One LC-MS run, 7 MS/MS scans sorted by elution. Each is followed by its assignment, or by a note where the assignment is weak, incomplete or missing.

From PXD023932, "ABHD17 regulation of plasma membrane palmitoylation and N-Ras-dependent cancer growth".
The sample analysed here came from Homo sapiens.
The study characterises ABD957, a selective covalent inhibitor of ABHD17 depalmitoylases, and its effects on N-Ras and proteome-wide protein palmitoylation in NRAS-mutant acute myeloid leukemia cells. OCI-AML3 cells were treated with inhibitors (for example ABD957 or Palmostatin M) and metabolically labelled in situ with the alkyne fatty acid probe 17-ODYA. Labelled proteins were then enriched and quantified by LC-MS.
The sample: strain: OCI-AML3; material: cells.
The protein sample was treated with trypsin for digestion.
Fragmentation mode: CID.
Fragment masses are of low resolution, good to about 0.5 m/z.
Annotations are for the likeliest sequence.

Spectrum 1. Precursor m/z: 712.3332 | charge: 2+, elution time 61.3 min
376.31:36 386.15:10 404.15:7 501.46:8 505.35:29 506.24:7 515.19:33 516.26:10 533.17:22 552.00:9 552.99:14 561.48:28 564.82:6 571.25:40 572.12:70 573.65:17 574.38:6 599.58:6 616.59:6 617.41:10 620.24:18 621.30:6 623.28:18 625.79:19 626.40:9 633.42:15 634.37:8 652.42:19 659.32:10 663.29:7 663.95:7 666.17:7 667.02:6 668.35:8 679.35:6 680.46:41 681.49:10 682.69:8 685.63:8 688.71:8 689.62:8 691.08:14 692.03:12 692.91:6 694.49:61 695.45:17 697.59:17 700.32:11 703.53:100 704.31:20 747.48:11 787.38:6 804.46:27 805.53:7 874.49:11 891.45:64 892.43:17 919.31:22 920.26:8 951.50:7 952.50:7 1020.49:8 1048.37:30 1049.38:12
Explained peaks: y1 at 376.31, b3-H2O at 386.15, b3 at 404.15, y2 at 505.35, y2 M+1 at 506.24, b4-H2O at 515.19, b4-H2O M+1 at 516.26, b4 at 533.17, y8(2+) at 561.48, b5 at 620.24, b5 M+1 at 621.30, y9(2+) at 625.79, y3 at 633.42, y3 M+1 at 634.37, b6-H2O at 659.32, precursor-H2O(2+) at 703.53, y4 at 747.48, y5-NH3 at 787.38, y5 at 804.46, y5 M+1 at 805.53, y6-NH3 at 874.49, y6 at 891.45, y6 M+1 at 892.43, b8 at 919.31, b8 M+1 at 920.26, y7 at 1020.49, b9 at 1048.37, b9 M+1 at 1049.38
Likeliest peptide: (ac)-METESGNQEK(tmt)
Posterior probability: 0.99
Calculated monoisotopic mass: 1422.6500 Da; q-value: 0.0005; Species: Homo sapiens

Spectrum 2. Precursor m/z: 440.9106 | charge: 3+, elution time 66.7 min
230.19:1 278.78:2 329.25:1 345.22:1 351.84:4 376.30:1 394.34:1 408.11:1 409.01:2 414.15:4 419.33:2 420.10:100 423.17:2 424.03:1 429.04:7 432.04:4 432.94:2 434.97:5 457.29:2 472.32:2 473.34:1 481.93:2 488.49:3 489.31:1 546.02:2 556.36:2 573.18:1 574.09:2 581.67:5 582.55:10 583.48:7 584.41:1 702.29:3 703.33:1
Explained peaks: y4 at 420.10, precursor-H2O(3+) at 434.97, b2 at 457.29
Likeliest peptide: (tmt)-QVAEMLSASR
Posterior probability: 0.35
Alternative assignments: (tmt)-DNNERSK(tmt), probability 0.20
The evidence is split between these peptides.

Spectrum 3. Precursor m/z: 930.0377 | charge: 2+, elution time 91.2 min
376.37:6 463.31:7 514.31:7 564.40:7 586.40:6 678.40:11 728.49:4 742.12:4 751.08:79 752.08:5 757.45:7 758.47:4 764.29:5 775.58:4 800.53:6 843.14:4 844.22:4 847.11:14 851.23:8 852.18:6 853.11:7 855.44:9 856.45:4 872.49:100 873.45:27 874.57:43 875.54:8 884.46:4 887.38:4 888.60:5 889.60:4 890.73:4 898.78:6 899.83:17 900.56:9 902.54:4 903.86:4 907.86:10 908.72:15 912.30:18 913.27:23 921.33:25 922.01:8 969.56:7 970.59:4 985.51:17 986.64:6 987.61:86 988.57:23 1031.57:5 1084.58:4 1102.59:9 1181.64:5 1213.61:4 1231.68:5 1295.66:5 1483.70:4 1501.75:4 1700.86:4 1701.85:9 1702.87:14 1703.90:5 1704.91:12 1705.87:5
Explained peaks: y1 at 376.37, y2 at 463.31, y3 at 564.40, y4 at 678.40, y11(2+) at 751.08, b4 at 757.45, b4 M+1 at 758.47, b5-NH3 at 855.44, b5 at 872.49, b5 M+1 at 873.45, y6 at 874.57, y6 M+1 at 875.54, precursor-H2O(2+) at 921.33, y7-H2O at 969.56, b6 at 985.51, b6 M+1 at 986.64, y7 at 987.61, y7 M+1 at 988.57, y8-H2O at 1084.58, y8 at 1102.59, b8 at 1181.64, y9-H2O at 1213.61, y9 at 1231.68, b9 at 1295.66
Likeliest peptide: (tmt)-EIREDLPVNTSK(tmt)
Posterior probability: 0.99
Calculated monoisotopic mass: 1858.0566 Da; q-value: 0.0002; Species: Homo sapiens

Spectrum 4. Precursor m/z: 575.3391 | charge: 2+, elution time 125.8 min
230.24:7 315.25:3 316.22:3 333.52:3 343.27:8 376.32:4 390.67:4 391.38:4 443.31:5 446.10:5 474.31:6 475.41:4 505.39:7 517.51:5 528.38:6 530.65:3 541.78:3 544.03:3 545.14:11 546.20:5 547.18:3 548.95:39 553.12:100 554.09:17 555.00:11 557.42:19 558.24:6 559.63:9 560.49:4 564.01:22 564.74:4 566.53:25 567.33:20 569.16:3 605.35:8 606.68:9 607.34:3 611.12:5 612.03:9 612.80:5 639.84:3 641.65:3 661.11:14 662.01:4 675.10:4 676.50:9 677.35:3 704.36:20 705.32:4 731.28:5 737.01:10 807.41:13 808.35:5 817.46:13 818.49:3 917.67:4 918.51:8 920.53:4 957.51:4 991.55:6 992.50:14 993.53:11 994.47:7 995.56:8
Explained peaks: b1 at 343.27, b2 at 474.31, y5-NH3 at 528.38, precursor-H2O(2+) at 566.53, b3 at 605.35, y6 at 676.50, y6 M+1 at 677.35, b4 at 704.36, b4 M+1 at 705.32, y7 at 807.41, y7 M+1 at 808.35, b5 at 817.46, b5 M+1 at 818.49, b6 at 918.51, b7-H2O at 957.51
Likeliest peptide: (tmt)-LMMVLTGR
Posterior probability: 0.99
Calculated monoisotopic mass: 1148.6613 Da; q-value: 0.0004; Species: Homo sapiens

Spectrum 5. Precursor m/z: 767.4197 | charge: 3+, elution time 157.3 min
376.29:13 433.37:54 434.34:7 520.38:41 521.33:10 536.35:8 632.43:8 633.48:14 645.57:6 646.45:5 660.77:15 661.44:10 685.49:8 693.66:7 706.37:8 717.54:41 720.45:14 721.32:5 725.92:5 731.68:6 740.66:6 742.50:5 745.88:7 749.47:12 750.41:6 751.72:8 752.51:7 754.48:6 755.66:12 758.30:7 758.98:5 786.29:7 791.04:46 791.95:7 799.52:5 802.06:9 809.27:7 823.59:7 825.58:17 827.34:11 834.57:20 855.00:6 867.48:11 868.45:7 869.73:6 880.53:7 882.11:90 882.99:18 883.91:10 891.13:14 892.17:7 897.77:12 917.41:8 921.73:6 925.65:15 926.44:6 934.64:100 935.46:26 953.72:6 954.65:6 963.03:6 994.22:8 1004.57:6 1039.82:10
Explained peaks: y1 at 376.29, y2 at 433.37, y3 at 520.38, y3 M+1 at 521.33, b11(2+) at 632.43, y4 at 633.48, b12(2+) at 660.77, b5 at 685.49, b13(2+) at 717.54, y5 at 720.45, y5 M+1 at 721.32, b14(2+) at 791.04, b15-H2O(2+) at 825.58, b15(2+) at 834.57, y6 at 867.48, y6 M+1 at 868.45, b16-H2O(2+) at 882.11, b16(2+) at 891.13, b7 at 917.41, b17-H2O(2+) at 925.65, b17(2+) at 934.64, b18(2+) at 963.03, b8 at 1004.57
Likeliest peptide: (tmt)-SPASLTMSGMAGLFSISGK(tmt)
Posterior probability: 0.99
Calculated monoisotopic mass: 2299.2322 Da; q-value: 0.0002; Species: Homo sapiens

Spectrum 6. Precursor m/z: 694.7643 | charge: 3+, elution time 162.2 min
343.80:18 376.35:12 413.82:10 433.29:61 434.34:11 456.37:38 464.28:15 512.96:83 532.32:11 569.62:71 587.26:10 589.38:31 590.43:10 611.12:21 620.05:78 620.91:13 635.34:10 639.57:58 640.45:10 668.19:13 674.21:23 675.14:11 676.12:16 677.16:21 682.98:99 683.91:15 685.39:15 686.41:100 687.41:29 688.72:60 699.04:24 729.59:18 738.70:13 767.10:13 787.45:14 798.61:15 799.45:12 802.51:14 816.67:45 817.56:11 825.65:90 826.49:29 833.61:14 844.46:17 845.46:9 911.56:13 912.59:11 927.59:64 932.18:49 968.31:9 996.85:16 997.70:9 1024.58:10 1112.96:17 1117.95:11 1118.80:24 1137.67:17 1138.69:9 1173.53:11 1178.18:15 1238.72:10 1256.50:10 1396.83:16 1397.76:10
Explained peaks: y5(2+) at 343.80, y1 at 376.35, y2 at 433.29, y2 M+1 at 434.34, b2-H2O or b6(2+) at 456.37, b7(2+) at 512.96, y3 at 532.32, b8(2+) at 569.62, b3 at 587.26, y4 at 589.38, y4 M+1 at 590.43, b9(2+) at 620.05, b10-H2O(2+) at 639.57, y5 at 686.41, y5 M+1 at 687.41, precursor-H2O(3+) at 688.72, b11(2+) at 699.04, b13-H2O(2+) at 767.10, y6 at 787.45, b5 at 798.61, b14-H2O(2+) at 816.67, b14(2+) at 825.65, y7 at 844.46, y7 M+1 at 845.46, b6 at 911.56, b7 at 1024.58, b8 at 1137.67, b8 M+1 at 1138.69, b9 at 1238.72, b11 at 1396.83, b11 M+1 at 1397.76
Likeliest peptide: (tmt)-MLLPNILLTGTPGVGK(tmt)
Posterior probability: 0.99
Calculated monoisotopic mass: 2081.2688 Da; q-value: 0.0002; Species: Homo sapiens

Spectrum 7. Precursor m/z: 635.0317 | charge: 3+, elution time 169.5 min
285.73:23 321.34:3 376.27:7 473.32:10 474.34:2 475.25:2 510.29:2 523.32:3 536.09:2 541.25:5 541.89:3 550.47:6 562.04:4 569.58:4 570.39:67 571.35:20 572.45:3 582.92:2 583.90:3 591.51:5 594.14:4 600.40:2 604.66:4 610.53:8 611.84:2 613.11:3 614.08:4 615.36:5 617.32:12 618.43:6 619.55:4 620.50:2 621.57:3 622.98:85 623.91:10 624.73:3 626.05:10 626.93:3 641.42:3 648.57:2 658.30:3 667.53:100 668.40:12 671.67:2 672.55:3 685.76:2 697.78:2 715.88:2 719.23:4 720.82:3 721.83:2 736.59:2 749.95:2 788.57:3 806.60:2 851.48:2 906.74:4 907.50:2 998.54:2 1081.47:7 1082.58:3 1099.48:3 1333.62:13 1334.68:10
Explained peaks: y3(2+) at 285.73, y4(2+) at 321.34, y1 at 376.27, y2 at 473.32, y2 M+1 at 474.34, b7(2+) at 550.47, y3 at 570.39, y8(2+) at 600.40, b8-H2O(2+) at 622.98, y4 at 641.42, b9(2+) at 667.53, b5 at 851.48, b6 at 998.54, b7 at 1099.48, b9 at 1333.62, b9 M+1 at 1334.68
Likeliest peptide: (tmt)-VFLDFFTYAPPK(tmt)
Posterior probability: 0.99
Calculated monoisotopic mass: 1902.0697 Da; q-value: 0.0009; Species: Homo sapiens